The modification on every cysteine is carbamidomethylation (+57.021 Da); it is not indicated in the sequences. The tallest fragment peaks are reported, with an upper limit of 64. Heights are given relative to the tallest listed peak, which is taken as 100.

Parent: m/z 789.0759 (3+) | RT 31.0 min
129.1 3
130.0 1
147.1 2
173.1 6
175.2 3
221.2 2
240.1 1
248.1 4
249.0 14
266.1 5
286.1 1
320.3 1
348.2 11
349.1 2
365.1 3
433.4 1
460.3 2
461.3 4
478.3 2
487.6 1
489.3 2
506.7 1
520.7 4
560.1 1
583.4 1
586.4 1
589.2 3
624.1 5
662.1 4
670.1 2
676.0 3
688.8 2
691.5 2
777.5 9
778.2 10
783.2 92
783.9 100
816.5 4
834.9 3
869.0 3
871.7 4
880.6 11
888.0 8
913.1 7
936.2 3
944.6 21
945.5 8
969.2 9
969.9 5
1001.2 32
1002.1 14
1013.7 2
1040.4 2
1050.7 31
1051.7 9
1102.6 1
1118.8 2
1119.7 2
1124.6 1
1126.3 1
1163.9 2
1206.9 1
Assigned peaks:
- y1, 175.2
- y14++, 880.6
- y15++, 944.6
- y16++, 1001.2
- y17++, 1050.7
- b2, 266.1
- b3, 365.1
- b4, 478.3
- b2-H2O, 248.1
- b2-NH3, 249.0
- b3-NH3, 348.2
- b4-H2O, 460.3
- b4-NH3, 461.3
- precursor-H2O+++, 783.2
- precursor-NH3+++, 783.9
Peptide matches: {"QHVLQQQQEERQAQFALQR": "confident, 99%"}
Modifications: none
Molecular formula: C100H161N35O32
Monoisotopic mass: 2364.2047 Da
Precursor mass error: +0.5 ppm
Explained intensity: 67%
Bond coverage: 5 of 18
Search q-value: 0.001
From protein: Protein bassoon (Bsn, O88737)
Position in protein: 2432-2450
Organism: Mus musculus
Neutral mass: 2364.206 Da
Order not shown by the fragments: Q1-H2, Q6-Q18

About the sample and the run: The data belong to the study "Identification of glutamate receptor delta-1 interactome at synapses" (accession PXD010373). This one is from Mus musculus. Conditions of this sample: strain: Swiss; material: brain synaptic membrane fraction; time: postnatal day 15; extract: immunoprecipitation, on-bead tryptic digest. The protein sample was treated with trypsin for digestion. Fragmentation was carried out by HCD, with Orbitrap Fusion Lumos as the instrument. Low-resolution MS/MS; allow 0.5 m/z on fragment masses.